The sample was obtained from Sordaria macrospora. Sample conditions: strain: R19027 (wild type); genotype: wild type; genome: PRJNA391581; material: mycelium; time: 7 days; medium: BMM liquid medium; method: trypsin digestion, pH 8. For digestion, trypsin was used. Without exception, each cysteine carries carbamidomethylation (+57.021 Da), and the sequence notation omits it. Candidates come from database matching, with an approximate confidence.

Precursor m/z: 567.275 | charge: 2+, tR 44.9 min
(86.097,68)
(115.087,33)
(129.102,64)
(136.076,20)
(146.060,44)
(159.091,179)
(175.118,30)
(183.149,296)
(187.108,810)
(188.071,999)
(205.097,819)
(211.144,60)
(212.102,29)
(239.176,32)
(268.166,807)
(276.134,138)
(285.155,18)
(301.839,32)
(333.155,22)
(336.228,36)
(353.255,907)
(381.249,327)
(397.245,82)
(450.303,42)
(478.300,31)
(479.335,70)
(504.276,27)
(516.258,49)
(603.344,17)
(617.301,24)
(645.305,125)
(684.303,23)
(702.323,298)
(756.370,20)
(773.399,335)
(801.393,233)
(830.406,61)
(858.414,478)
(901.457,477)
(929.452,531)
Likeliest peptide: REVMEGVGAW
How sure: near certain
Modified residues: none | Molecular formula: C49H76N14O15S | Explained intensity: 43% | Bonds covered: 6 of 9 | Source protein: NIPSNAP domain-containing protein (SMACR_09107, A0A8S8ZKG7) | Position in protein: 261-270 | Taxon: Sordaria macrospora | Order not shown by the fragments: R1-M4
Fragment ions: imm. W 159.091, y1 205.097, y2 276.134, int(GVGA) 285.155, y3 333.155, b4 516.258, b5 645.305, b6 702.323, a7 773.399, b7 801.393, b8 858.414, a9 901.457, b9 929.452